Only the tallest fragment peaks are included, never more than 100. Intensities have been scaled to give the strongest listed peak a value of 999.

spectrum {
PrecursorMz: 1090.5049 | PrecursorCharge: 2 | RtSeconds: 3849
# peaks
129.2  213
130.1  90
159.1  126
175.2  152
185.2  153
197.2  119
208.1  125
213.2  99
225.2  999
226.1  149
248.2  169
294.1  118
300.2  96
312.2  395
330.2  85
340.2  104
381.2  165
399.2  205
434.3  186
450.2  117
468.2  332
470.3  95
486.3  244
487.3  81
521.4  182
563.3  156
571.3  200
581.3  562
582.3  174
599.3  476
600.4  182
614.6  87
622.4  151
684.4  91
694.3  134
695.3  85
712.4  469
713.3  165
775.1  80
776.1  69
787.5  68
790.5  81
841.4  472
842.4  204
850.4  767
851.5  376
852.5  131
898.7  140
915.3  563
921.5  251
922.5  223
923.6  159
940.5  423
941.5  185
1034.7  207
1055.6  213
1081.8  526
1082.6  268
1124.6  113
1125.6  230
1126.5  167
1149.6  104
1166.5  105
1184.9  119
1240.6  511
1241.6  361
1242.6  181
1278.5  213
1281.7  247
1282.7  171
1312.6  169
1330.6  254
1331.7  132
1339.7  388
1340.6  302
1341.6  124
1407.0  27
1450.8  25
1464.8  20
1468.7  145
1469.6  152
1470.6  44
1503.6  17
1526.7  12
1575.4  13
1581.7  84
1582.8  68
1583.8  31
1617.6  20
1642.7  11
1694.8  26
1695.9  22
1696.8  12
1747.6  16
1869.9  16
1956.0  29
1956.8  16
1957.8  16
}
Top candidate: SHSSSILEVDCTAPMTSWTK - near certain, 99%
Molecular formula: C92H146N24O33S2
Precursor mass error: +1.2 ppm
Taxon: Mus musculus
Order taken from the database: S1-H2, C11-T12, P14-M15, T19-K20
Annotated peaks: b2 225.2; y7 850.4; b6-H2O 581.3; prec-H2O²⁺ 1081.8; y11 1240.6; b6 599.3; b8 841.4; b7 712.4; b9 940.5; b3 312.2; y12 1339.7; y7+i 851.5; y11+i 1241.6; b5-H2O 468.2; y12+i 1340.6; b13 1330.6; y8 921.5; b5 486.3; y10 1125.6; y1-H2O 129.2; b10 1055.6; b4 399.2; b8+i 842.4; a6 571.3; y3 434.3; b9+i 941.5; b6+i 600.4; y4 521.4; b6-H2O+i 582.3; b13-H2O 1312.6; y2 248.2; y10+i 1126.5; b4-H2O 381.2; b7+i 713.3; y10²⁺ 563.3; y13+i 1469.6; y5 622.4; y13 1468.7; b7-H2O 694.3; b13+i 1331.7; immonium W 159.1; b2-NH3 208.1; a2 197.2; b3-H2O 294.1; a7 684.4; y14 1581.7; b5+i 487.3; y14+i 1582.8; y18 1956.0; y15 1694.8; y13-H2O 1450.8; y15+i 1695.9; y18+i 1956.8

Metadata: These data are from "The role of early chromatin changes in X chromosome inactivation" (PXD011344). Sampled organism(s): Mus musculus. Sample details: strain: TX1072 female embryonic stem cell line or derived clone; material: embryonic stem cell nuclear extract; extract: anti-FLAG immunoprecipitation, on-bead digest. The protease here was trypsin. MS2 spectra: HCD, acquired on Orbitrap Fusion. Fragment masses are of low resolution, good to about 0.5 m/z.